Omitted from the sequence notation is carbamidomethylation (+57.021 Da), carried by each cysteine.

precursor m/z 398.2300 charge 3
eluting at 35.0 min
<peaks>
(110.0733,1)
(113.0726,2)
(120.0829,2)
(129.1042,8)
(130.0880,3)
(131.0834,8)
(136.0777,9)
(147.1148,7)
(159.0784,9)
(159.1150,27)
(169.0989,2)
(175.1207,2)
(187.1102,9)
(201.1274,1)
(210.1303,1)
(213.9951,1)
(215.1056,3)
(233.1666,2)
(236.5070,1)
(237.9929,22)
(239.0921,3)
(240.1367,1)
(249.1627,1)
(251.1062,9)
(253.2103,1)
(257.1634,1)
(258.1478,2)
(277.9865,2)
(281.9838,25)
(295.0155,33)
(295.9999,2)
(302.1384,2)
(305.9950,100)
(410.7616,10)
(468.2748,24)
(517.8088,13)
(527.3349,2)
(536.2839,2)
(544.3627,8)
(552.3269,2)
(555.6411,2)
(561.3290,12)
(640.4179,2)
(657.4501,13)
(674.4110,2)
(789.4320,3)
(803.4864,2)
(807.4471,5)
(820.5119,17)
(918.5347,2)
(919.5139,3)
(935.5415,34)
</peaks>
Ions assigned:
544.36	y4
657.45	y5
820.51	y6
410.76	y6 2+
935.54	y7
468.27	y7 2+
517.81	y8 2+
561.33	y9 2+
159.08	b2
258.15	b3
527.33	y4-NH3
640.42	y5-NH3
803.49	y6-NH3
240.14	b3-H2O
131.08	a2
302.14	internal SVD
136.08	imm. Y
Candidate sequences:
#1 ASVDYIRKLQ - very strong
Modifications: none
Elemental formula: C53H89N15O16
Intensity explained: 37%
Backbone bonds with an ion: 6 of 9
Measured neutral mass: 1191.668 Da

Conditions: Derived from Homo sapiens. Fragmentation was carried out by HCD.